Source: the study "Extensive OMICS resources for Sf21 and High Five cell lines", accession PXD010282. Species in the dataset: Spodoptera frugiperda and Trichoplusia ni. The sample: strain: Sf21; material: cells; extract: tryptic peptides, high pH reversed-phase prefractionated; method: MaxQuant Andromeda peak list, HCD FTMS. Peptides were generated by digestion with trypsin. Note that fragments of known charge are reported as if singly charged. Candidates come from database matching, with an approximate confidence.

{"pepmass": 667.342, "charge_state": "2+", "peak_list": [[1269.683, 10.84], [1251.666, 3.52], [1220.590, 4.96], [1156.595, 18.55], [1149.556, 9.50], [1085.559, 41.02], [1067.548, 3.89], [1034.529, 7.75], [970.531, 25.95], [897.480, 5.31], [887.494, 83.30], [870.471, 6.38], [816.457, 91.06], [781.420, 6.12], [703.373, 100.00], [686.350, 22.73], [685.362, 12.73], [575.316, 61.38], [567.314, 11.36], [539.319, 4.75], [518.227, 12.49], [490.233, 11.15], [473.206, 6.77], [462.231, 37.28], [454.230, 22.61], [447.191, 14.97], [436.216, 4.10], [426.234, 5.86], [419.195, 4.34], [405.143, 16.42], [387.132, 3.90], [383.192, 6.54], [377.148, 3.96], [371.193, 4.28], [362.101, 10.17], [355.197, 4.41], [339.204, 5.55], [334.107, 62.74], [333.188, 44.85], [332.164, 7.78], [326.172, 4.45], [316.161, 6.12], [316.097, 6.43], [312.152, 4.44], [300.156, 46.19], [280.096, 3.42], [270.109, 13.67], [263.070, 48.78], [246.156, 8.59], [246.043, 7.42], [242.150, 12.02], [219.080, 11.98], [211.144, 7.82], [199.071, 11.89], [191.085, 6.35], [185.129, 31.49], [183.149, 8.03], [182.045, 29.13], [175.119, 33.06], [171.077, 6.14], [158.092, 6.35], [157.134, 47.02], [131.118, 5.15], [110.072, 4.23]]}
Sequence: LADM(ox)ALQLESAR (prob. 99%)
Mods: oxidation on M4
Formula: C55H96N16O20S
Backbone bonds with an ion: 11 of 11
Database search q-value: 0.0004
Protein's organism: Spodoptera frugiperda
Measured neutral mass: 1332.669 Da
Residues the ladder does not order: none
Matched peaks: 157.134 [a2] | 158.092 [y1-NH3] | 175.119 [y1] | 185.129 [b2] | 191.085 [internal-M(ox)A-CO] | 219.080 [internal-M(ox)A] | 242.150 [internal-LQ] | 246.156 [y2] | 263.070 [internal-DM(ox)] | 300.156 [b3] | 316.161 [y3-NH3] | 332.164 [internal-M(ox)AL] | 333.188 [y3] | 334.107 [internal-ADM(ox)] | 371.193 [internal-QLE] | 383.192 [b4-CH4SO] | 405.143 [internal-ADM(ox)A] | 419.195 [a4] | 447.191 [b4] | 454.230 [b5-CH4SO] | 462.231 [y4] | 490.233 [a5] | 518.227 [b5] | 567.314 [b6-CH4SO] | 575.316 [y5] | 685.362 [y6-H2O] | 686.350 [y6-NH3] | 703.373 [y6] | 816.457 [y7] | 870.471 [y8-NH3] | 887.494 [y8] | 970.531 [y9-CH4SO] | 1034.529 [y9] | 1085.559 [y10-CH4SO] | 1149.556 [y10] | 1156.595 [y11-CH4SO] | 1220.590 [y11]